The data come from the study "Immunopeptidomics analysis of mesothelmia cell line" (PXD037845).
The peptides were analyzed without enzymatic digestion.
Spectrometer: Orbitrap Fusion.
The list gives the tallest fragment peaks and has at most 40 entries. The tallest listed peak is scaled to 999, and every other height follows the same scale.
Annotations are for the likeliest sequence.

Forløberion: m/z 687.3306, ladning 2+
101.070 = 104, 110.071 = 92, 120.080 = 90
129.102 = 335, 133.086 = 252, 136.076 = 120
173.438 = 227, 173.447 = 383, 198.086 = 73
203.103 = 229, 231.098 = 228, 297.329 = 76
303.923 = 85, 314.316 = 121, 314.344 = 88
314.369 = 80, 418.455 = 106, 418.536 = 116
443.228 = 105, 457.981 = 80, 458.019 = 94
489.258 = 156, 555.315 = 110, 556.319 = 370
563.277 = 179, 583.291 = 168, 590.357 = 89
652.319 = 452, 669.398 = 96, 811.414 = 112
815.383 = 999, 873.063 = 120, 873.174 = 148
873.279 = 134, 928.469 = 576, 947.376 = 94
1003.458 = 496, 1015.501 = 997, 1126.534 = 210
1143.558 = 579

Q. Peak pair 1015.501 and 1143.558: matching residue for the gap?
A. Between the peaks lies a gap of 128.057, matching glutamine (Q), for which the residue mass is 128.059.

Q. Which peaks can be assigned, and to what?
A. 489.258 -> y3+ | 652.319 -> y4+ | 815.383 -> y5+ | 928.469 -> y6+ | 1015.501 -> y7+ | 1143.558 -> y8+ | 231.098 -> b2+ | 1126.534 -> y8-NH3+ | 563.277 -> y8-H2O++ | 203.103 -> a2+ | 101.070 -> immonium Q | 136.076 -> immonium Y

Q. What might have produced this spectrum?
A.
#1 TEQSLYYRQW [firm]